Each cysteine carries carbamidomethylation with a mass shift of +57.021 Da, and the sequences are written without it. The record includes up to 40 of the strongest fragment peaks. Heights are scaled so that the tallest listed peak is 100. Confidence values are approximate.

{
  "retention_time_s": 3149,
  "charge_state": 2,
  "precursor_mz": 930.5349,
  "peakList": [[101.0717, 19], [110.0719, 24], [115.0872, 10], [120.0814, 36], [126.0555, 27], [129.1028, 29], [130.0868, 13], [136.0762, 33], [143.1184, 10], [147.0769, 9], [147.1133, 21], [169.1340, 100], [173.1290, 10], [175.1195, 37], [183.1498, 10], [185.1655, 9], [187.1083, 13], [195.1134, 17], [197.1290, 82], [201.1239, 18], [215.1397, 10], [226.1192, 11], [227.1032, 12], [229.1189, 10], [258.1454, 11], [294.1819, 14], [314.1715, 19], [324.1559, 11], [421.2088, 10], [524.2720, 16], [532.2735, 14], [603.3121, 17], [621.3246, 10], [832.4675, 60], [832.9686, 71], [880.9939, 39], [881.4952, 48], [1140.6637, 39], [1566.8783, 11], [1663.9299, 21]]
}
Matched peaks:
- 101.0717: imm Q
- 129.1028: y1-H2O+
- 130.0868: y1-NH3+
- 147.1133: y1+
- 169.1340: a2+
- 173.1290: int. TV-CO
- 195.1134: int. PP
- 197.1290: b2+
- 201.1239: int. TV
- 215.1397: int. LT
- 227.1032: int. PE
- 258.1454: y2-H2O+
- 294.1819: b3+
- 324.1559: int. PPE
- 421.2088: int. PPPE
- 524.2720: int. PPETV
- 532.2735: y5+
- 603.3121: y6+
- 621.3246: b6+
- 832.4675: y16++
- 832.9686: y16++ M+1
- 880.9939: y17++
- 881.4952: y17++ M+1
- 1140.6637: y11+
- 1566.8783: y15+
- 1663.9299: y16+
Top candidate: VPPPETVPLTLLAGAQEK
Probability correct: 0.90
Alternatives: n/a
PTMs: none
Molecular formula: C85H142N20O26
Backbone bonds with an ion: 8 of 17
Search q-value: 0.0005
Stretches of unproven order: P4-T6, P8-L12, G14-E17

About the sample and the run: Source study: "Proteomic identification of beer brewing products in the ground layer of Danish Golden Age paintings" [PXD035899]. Experimental condition: material: painting ground layer (canvas). Proteolysis: trypsin. Instrument = Q Exactive HF; fragmentation = HCD.